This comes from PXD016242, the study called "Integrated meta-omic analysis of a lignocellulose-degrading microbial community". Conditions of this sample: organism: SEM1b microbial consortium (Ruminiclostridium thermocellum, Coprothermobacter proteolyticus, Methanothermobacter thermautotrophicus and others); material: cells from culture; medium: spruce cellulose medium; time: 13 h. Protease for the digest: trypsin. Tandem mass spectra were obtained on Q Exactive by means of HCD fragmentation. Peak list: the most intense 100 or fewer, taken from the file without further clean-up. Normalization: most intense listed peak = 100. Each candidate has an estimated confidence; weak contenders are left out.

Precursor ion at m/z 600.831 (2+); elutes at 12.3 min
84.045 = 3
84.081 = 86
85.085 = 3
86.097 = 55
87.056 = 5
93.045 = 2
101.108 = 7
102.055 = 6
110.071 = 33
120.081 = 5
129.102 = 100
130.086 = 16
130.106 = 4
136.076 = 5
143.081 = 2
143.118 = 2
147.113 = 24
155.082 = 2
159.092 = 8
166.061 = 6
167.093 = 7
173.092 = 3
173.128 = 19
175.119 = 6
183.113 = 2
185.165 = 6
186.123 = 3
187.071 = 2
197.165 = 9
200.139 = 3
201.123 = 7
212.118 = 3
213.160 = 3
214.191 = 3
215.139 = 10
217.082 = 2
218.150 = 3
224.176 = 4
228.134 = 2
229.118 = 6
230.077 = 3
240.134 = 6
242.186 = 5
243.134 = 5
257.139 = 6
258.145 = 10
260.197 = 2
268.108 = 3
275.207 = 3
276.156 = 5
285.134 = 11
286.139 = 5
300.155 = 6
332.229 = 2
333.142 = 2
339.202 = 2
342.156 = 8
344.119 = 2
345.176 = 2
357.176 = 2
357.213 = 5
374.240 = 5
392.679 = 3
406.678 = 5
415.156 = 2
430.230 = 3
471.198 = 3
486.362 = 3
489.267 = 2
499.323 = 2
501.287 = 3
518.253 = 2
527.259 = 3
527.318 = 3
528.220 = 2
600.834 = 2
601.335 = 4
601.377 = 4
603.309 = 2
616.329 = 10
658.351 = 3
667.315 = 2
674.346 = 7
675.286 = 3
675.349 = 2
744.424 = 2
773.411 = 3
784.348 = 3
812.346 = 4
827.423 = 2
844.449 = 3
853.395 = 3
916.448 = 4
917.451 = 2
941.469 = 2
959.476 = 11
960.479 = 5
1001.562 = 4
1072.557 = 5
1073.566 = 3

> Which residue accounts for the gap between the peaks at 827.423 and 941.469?
Between the peaks lies a gap of 114.046, matching asparagine (N), for which the residue mass is 114.043.

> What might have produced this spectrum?
KIDAVANDNIK, confident

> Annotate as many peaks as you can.
84.081  imm. K-NH3
85.085  imm. K-NH3 iso1
86.097  imm. L/I
87.056  imm. N
101.108  a1
129.102  y1-H2O
130.086  y1-NH3
130.106  y1-H2O iso1
147.113  y1
214.191  a2
224.176  b2-H2O
242.186  b2
260.197  y2
286.139  int DAV
300.155  int IDA
339.202  b3-H2O
344.119  int NDN
357.176  int DAVA
357.213  b3
374.240  y3
415.156  int ANDN
489.267  y4
499.323  a5
527.318  b5
600.834  precursor++
603.309  y5
674.346  y6
675.349  y6 iso1
773.411  y7
827.423  b8
844.449  y8
941.469  b9
959.476  y9
960.479  y9 iso1
1072.557  y10
1073.566  y10 iso1

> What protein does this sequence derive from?
Copper amine oxidase-like domain-containing protein (Cthe_2383, A3DI06, Acetivibrio thermocellus), residues 33 to 43.

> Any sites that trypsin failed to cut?
The enzyme failed to cut after K1, giving a count of 1.

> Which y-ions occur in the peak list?
y1, y2, y3, y4, y5, y6, y7, y8, y9 and y10.

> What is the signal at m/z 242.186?
The peak at m/z 242.186 belongs to b2, i.e. the first 2 residues (KI), charge 1+.